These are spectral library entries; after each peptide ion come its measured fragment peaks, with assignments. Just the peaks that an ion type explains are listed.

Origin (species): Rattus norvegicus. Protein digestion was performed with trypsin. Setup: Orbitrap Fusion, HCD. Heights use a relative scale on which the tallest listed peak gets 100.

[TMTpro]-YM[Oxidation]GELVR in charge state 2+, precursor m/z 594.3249
158.092 19 y1-NH3+
175.119 100 y1+
257.161 19 y2-NH3+
274.187 18 y2+
305.214 68 tag ion
387.271 38 y3+
440.282 91 a1+
468.277 26 b1+
562.325 59 precursor-CH4SO++
573.335 15 y5+
656.373 14 y6-CH4SO+
737.379 50 b4-CH4SO+
801.378 14 b4+
850.462 23 b5-CH4SO+
Confidence: very strong

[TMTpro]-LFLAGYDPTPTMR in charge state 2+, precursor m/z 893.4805
120.081 4 immonium F
136.076 6 immonium Y
158.092 5 y1-NH3+
171.113 5 int. PT-CO
175.119 21 y1+
181.097 7 int. PT-H2O
199.108 6 int. PT
289.132 4 y2-NH3+
305.214 24 tag ion
390.303 22 a1+
418.298 38 b1+
487.233 16 y4-NH3+
504.259 7 y4+
537.373 7 a2+
565.367 20 b2+
650.456 4 a3+
678.451 10 b3+
684.349 11 y6-H2O+
702.360 100 y6+
749.488 3 b4+
1084.599 3 b7+
Confidence: very strong

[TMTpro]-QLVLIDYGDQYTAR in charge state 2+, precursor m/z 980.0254
136.076 13 immonium Y
158.092 8 y1-NH3+
175.119 31 y1+
246.156 7 y2+
305.214 17 tag ion
405.277 23 a1+
433.272 92 b1+
464.177 7 int. YGDQ
510.266 7 y4+
518.361 12 a2+
546.357 52 b2+
617.430 9 a3+
620.313 17 y5-H2O+
621.296 13 y5-NH3+
638.325 100 y5+
645.425 56 b3+
758.508 32 b4+
810.372 6 y7+
871.592 8 b5+
973.436 95 y8+
986.619 11 b6+
1088.463 10 y9+
1201.545 7 y10+
1314.627 7 y11+
1413.698 9 y12+
1526.780 11 y13+
Confidence: very strong

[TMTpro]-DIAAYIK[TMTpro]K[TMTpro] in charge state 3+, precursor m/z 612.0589
136.076 10 immonium Y
305.214 28 tag ion
420.241 100 b1+
451.319 62 y1+
505.330 8 a2+
533.325 35 b2+
604.362 42 b3+
675.399 57 b4+
810.468 10 a5+
838.462 47 b5+
883.620 15 y2+
951.546 21 b6+
996.706 7 y3+
Confidence: very strong

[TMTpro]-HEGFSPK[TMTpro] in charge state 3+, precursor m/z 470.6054
120.081 64 immonium F
157.097 9 int. SP-CO
185.092 4 int. SP
187.071 5 int. EG
217.097 5 int. FS-H2O
221.640 50 b1++
235.108 5 int. FS
274.690 37 y2++
286.161 33 b2++
305.214 36 tag ion
305.667 9 b3-H2O++
314.672 73 b3++
414.278 43 a1+
422.716 5 b5-H2O++
442.273 92 b1+
451.319 100 y1+
548.372 81 y2+
571.315 16 b2+
628.337 26 b3+
635.405 8 y3+
Confidence: very strong